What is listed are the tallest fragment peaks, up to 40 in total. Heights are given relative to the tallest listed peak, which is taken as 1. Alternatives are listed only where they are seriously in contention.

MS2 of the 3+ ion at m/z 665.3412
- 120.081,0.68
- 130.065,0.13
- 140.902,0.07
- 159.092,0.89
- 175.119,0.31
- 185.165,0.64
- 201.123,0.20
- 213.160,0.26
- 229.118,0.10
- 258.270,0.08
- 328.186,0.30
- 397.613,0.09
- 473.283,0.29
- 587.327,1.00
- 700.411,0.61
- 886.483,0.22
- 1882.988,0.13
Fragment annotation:
- y1, 175.119
- y4, 473.283
- y5, 587.327
- y6, 700.411
- y7, 886.483
- b2, 213.160
- b3, 328.186
- a2, 185.165
- int DI-CO, 201.123
- int DI, 229.118
- immonium F, 120.081
- immonium W, 159.092
Proposed sequence: IVDIFDFNGSWINGLQR (confidence 90%)
Monoisotopic mass: 1993.0058 Da; Explained intensity: 92%; Bonds covered: 7 of 16; Organism: Bacillus subtilis; Precursor neutral mass: 1993.002 Da; Stretches of unproven order: I1-V2, I4-S10, G14-Q16

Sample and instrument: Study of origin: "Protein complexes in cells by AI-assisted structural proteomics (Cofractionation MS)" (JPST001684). The sample was sourced from Bacillus subtilis subsp. subtilis str. 168. Sample details: strain: 168. Enzyme: trypsin. Mass spectrometer: Q Exactive.